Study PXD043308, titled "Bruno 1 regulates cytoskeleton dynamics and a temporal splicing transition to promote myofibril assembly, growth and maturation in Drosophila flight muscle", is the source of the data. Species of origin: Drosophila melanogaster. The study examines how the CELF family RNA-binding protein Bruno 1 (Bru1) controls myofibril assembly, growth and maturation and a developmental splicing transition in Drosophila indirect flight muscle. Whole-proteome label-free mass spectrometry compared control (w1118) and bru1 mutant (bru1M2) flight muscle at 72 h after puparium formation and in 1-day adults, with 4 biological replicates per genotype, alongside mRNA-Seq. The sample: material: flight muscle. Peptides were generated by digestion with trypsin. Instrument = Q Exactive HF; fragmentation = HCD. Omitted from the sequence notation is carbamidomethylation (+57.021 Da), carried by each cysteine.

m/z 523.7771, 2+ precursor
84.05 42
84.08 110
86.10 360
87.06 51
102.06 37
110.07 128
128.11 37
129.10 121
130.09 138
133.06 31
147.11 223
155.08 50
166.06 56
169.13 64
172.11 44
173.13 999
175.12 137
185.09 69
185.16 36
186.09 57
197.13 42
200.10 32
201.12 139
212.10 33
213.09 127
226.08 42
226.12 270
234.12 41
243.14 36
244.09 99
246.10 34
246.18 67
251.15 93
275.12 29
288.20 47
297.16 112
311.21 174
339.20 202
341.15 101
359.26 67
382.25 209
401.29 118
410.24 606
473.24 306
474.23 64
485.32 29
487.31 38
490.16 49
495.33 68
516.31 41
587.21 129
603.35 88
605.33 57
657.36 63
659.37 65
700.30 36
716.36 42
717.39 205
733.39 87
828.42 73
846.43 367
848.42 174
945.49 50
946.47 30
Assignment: SIENSDLLR - confident
PTMs: none | Chemical formula: C43H75N13O17 | Calculated mass: 1045.5404 Da | Mass error: -0.7 ppm | Share of listed intensity explained: 36% | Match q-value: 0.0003 | Order not shown by the fragments: S1-I2
Peak labels:
ion	m/z
a2	173.13
y7	846.43
L/I immonium	86.10
y6	717.39
b2	201.12
y1	175.12
y3	401.29
y5	603.35
y7-H2O	828.42
N immonium	87.06
y2	288.20
E-H2O immonium	84.05
y4	516.31
E immonium	102.06